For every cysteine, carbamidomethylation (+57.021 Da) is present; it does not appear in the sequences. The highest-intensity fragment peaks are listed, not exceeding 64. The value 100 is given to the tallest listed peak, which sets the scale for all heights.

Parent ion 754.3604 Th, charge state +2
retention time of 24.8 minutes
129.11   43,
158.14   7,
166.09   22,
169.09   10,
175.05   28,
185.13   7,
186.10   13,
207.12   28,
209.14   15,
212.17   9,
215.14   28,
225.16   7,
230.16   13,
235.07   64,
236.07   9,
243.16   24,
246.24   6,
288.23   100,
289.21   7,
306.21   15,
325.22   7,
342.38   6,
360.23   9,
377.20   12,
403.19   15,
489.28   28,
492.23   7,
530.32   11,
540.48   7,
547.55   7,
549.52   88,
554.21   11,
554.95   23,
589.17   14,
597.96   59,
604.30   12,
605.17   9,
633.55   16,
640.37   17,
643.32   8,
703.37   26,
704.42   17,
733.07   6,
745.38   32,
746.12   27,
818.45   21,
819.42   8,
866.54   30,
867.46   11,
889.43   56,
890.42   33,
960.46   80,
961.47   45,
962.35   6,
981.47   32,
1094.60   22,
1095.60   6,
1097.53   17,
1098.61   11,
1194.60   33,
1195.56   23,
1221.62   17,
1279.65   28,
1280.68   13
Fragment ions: [(549.52, "y10++"), (960.46, "y9"), (597.96, "y11++"), (889.43, "y8"), (961.47, "y9 M+1"), (1194.60, "y11"), (890.42, "y8 M+1"), (745.38, "prec-H2O++"), (215.14, "a2"), (489.28, "y4"), (175.05, "y1"), (703.37, "y6"), (243.16, "b2"), (1195.56, "y11 M+1"), (818.45, "y7"), (1097.53, "y10"), (633.55, "y12++"), (403.19, "b8++"), (604.30, "y5"), (1098.61, "y10 M+1"), (530.32, "b5-H2O"), (360.23, "y3"), (819.42, "y7 M+1"), (540.48, "y10-H2O++"), (225.16, "b2-H2O"), (158.14, "y1-NH3"), (246.24, "y2")]
Best candidate: EIAPHAADVDENAR (prob. 0.99)
Modifications: none
Error: -0.0 ppm
Backbone bonds with an ion: 12 of 13
Taxon: Mycolicibacterium smegmatis
Observed mass: 1506.706 Da

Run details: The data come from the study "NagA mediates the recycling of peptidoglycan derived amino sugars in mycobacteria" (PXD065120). The specimen is from Mycolicibacterium smegmatis. Recorded for this sample: material: whole cells; medium: Middlebrook 7H9; time: mid-exponential phase (OD600 0.8); genotype: nagA deletion mutant. Enzymatic digestion was performed using trypsin. The mass spectrometer was Orbitrap Fusion. The fragment scans are low resolution (about ±0.5 m/z).